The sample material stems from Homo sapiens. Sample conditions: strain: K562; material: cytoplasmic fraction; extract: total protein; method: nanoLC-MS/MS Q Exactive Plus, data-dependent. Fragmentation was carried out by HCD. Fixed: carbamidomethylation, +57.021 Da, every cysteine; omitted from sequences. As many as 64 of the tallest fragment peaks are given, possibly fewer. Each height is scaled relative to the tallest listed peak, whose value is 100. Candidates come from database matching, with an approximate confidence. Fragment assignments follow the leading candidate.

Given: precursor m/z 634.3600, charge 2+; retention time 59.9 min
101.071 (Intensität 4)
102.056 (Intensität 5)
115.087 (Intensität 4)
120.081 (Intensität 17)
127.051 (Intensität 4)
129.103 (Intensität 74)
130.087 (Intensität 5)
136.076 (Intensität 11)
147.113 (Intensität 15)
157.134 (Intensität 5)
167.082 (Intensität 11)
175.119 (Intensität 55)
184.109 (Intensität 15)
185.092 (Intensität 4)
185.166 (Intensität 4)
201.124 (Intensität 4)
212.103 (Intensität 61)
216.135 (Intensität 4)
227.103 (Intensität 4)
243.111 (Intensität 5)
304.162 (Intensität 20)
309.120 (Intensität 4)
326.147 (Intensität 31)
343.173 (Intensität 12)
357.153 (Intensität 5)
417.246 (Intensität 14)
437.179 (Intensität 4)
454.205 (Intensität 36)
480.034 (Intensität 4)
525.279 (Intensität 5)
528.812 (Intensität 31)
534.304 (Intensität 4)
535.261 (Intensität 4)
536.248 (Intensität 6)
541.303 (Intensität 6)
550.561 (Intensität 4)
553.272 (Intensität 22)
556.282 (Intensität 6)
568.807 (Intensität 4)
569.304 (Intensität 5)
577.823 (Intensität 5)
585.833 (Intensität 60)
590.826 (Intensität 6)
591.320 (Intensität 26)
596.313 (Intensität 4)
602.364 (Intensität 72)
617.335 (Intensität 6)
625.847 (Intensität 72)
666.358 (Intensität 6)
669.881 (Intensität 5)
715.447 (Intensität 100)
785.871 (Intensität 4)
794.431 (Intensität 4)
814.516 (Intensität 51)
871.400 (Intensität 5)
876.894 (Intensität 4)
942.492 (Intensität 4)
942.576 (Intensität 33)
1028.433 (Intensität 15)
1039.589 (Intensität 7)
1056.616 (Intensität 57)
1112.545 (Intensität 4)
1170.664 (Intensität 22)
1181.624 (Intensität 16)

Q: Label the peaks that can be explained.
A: 101.071 -> imm Q, 102.056 -> imm E, 175.119 -> y1, 184.109 -> a2, 212.103 -> b2, 243.111 -> internal NQ, 304.162 -> y2, 309.120 -> b3-NH3, 326.147 -> b3, 357.153 -> internal NNQ, 417.246 -> y3, 437.179 -> b4-NH3, 454.205 -> b4, 525.279 -> a5, 528.812 -> y9 2+, 535.261 -> b5-H2O, 536.248 -> b5-NH3, 553.272 -> b5, 585.833 -> y10 2+, 602.364 -> y5, 625.847 -> precursor-NH3 2+, 666.358 -> b6, 715.447 -> y6, 814.516 -> y7, 942.576 -> y8, 1039.589 -> y9-NH3, 1056.616 -> y9, 1170.664 -> y10

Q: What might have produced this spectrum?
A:
- PNNQVLGKIER	confident, 99%

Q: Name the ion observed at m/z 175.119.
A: The identity of the m/z 175.119 peak is y1: the last residue (R), charge 1+.

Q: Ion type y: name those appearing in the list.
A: y1, y2, y3, y5, y6, y7, y8, y9 and y10.

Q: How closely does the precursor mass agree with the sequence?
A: m/z (calc) = 634.3595; error = +0.8 ppm.